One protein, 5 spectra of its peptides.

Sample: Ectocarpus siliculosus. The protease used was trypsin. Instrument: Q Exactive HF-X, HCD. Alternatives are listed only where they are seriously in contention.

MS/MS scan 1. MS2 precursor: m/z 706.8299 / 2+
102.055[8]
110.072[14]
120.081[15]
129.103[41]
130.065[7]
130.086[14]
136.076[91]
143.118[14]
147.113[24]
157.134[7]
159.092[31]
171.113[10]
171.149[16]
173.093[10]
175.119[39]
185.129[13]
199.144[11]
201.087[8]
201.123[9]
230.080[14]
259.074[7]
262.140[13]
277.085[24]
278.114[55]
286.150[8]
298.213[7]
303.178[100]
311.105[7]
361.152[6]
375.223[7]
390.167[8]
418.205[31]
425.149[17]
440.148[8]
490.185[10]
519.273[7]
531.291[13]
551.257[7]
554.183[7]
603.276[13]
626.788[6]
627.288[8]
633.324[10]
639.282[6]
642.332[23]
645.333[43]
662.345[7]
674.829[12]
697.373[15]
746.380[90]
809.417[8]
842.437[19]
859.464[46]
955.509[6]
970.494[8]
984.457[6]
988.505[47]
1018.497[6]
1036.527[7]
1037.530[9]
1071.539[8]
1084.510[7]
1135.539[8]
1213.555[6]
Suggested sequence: GGYM[Oxidation]ELTNIDQR
Estimated probability: 99%
Ions assigned: y2+ (303.18), Y immonium (136.08), y6+ (746.38), b3+ (278.11), y8+ (988.51), y7+ (859.46), y5+ (645.33), y1+ (175.12), y3+ (418.21), int. M[Oxidation]E (277.09), y7-NH3+ (842.44), b4+ (425.15), b6-CH4SO+ (603.28), y4+ (531.29), prec-CH4SO++ (674.83), y8-H2O+ (970.49), int. YM[Oxidation]E (440.15), E immonium (102.06), int. M[Oxidation]EL (390.17), y9-CH4SO+ (1071.54), y2-NH3+ (286.15), y9+ (1135.54), int. YM[Oxidation] (311.11), int. M[Oxidation]E-H2O (259.07), b4-CH4SO+ (361.15)

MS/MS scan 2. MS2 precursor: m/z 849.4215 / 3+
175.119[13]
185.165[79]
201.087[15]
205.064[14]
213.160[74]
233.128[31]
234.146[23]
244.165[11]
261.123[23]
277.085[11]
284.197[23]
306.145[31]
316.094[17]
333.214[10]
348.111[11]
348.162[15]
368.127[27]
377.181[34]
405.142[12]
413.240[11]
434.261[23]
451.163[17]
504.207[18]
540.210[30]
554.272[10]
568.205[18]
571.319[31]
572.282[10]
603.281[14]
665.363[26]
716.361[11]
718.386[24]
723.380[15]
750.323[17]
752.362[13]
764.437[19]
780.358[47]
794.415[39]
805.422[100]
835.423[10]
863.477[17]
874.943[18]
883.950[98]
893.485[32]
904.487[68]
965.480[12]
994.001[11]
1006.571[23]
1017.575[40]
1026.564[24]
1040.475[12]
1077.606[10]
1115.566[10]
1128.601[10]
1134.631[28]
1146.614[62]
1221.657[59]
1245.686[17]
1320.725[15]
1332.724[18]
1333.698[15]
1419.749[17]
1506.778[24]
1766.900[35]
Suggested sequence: VLAEM[Oxidation]GYPYSSSVELVSFHTVSK
Estimated probability: 99%
Ions assigned: y7+ (805.42), y16++ (883.95), a2+ (185.17), b2+ (213.16), y8+ (904.49), y10+ (1146.61), b7+ (780.36), y9+ (1017.58), y16+ (1766.90), y5+ (571.32), int. YP-CO (233.13), int. M[Oxidation]GY (368.13), y14+ (1506.78), y6+ (718.39), b3+ (284.20), y4+ (434.26), int. YP (261.12), y2+ (234.15), y12+ (1332.72), y16-H2O++ (874.94), y11+ (1245.69), y13+ (1419.75), int. AE (201.09), int. M[Oxidation]G (205.06), a7+ (752.36), y17++ (965.48), int. AEM[Oxidation]G (405.14), b9+ (1040.48), b4+ (413.24), int. EM[Oxidation] (277.09), b7-CH4SO+ (716.36), y18++ (994.00), y10-H2O+ (1128.60), y3+ (333.21), y15++ (835.42)

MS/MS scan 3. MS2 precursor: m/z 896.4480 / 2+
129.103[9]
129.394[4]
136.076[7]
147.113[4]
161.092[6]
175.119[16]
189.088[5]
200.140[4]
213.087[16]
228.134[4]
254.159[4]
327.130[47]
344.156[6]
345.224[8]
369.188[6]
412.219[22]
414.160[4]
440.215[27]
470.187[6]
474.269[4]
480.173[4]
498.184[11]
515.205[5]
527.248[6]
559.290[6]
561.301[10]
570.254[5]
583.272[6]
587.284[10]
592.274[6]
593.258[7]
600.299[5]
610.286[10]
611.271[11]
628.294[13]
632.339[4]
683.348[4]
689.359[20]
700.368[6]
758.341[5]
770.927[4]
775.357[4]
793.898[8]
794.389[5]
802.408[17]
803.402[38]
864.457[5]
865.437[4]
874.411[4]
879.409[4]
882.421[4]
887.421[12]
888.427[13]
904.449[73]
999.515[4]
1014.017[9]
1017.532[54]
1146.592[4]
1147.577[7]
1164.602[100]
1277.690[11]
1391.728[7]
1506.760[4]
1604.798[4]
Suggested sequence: TSPDNIFLTNGASEAVR
Estimated probability: 99%
Ions assigned: y11+ (1164.60), y9+ (904.45), y10+ (1017.53), int. PDN (327.13), y8+ (803.40), int. PDNI (440.22), y7+ (689.36), y15++ (802.41), y1+ (175.12), int. PD (213.09), b6+ (628.29), y9-NH3+ iso1 (888.43), y9-NH3+ (887.42), y12+ (1277.69), b5-NH3+ (498.18), b6-NH3+ (611.27), y5+ (561.30), int. PDNIF (587.28), b6-H2O+ (610.29), y3+ (345.22), y15-NH3++ (793.90), y13+ (1391.73), y11-NH3+ (1147.58), int. TNGA (344.16), int. PDNIFL (700.37), a2+ (161.09), b5+ (515.21), b2+ (189.09), b7-NH3+ (758.34), a6+ (600.30), y11-H2O+ (1146.59), int. NI-CO (200.14), y6+ (632.34), y14+ (1506.76), b7+ (775.36), y10-H2O+ (999.52), int. SPDN (414.16), int. NI (228.13), y4+ (474.27)

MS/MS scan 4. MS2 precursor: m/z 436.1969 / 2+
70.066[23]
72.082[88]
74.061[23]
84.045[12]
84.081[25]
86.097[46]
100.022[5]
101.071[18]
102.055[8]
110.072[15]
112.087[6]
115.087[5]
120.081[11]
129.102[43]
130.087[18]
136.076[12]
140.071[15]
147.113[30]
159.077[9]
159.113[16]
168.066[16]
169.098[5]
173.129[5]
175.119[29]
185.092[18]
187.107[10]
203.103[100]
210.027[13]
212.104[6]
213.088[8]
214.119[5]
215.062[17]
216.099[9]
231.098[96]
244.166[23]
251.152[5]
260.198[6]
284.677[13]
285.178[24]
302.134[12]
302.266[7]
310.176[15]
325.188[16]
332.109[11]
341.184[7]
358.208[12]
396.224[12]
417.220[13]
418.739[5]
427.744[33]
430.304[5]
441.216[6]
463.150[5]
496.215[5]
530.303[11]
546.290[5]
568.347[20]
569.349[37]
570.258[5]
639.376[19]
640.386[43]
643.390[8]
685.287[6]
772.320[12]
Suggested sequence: VSDEMYK
Estimated probability: 99%
Ions assigned: V immonium (72.08), y1-H2O+ (129.10), y1+ (147.11), K-NH3 immonium (84.08), y1-NH3+ (130.09), a2+ (159.11), y2+ (310.18), b3+ (302.13), E-H2O immonium (84.05), Y immonium (136.08), y6+ (772.32), int. SDE (332.11), b2+ (187.11), E immonium (102.06), y3+ (441.22), y5+ (685.29), y4+ (570.26), b2-H2O+ (169.10), int. SDEM (463.15)

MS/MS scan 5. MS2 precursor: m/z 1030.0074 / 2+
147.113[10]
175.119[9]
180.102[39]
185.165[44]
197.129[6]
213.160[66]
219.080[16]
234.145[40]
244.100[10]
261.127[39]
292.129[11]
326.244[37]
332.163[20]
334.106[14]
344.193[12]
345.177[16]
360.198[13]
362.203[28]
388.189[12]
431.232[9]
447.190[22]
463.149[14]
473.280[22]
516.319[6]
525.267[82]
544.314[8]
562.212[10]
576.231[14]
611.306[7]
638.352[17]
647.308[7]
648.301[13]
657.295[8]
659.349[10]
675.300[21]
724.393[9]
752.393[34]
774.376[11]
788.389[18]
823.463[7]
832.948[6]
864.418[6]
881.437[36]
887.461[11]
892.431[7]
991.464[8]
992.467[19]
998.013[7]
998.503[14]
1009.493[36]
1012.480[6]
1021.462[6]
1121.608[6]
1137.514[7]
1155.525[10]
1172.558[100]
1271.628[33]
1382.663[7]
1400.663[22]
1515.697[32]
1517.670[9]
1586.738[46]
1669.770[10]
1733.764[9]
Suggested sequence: LVLM[Oxidation]ADEVYQENIYQSK
Estimated probability: 99%
Ions assigned: y9+ (1172.56), y4+ (525.27), b2+ (213.16), y13+ (1586.74), a2+ (185.17), y2+ (234.15), int. LM[Oxidation] (261.13), b3+ (326.24), y7+ (881.44), y8+ (1009.49), y6+ (752.39), y10+ (1271.63), y12+ (1515.70), y3+ (362.20), int. LM[Oxidation]AD (447.19), y11+ (1400.66), b4+ (473.28), int. LM[Oxidation]A (332.16), y8-NH3+ (992.47), b7+ (788.39), y5+ (638.35), y3-NH3+ (345.18), int. M[Oxidation]A (219.08), int. M[Oxidation]ADE (463.15), int. M[Oxidation]AD (334.11), int. VLM[Oxidation] (360.20), y3-H2O+ (344.19), b8+ (887.46), int. YQ (292.13), y1+ (147.11), y9-NH3+ (1155.53), b6+ (659.35), y14-CH4SO+ (1669.77), int. VLM[Oxidation]A (431.23), b7-CH4SO+ (724.39), y14+ (1733.76), b5+ (544.31), prec-CH4SO++ (998.01), y11-H2O+ (1382.66), y7-NH3+ (864.42), a5+ (516.32)

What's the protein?
Nicotinanamine aminotransferase A (OsNAAT1, D7G750).

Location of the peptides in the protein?
TSPDNIFLTNGASEAVR (131-147), LVLMADEVYQENIYQSK (247-263), VLAEMGYPYSSSVELVSFHTVSK (272-294), GGYMELTNIDQR (304-315), VSDEMYK (316-322).

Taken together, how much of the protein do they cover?
They account for 76 of the protein's 490 residues (16%).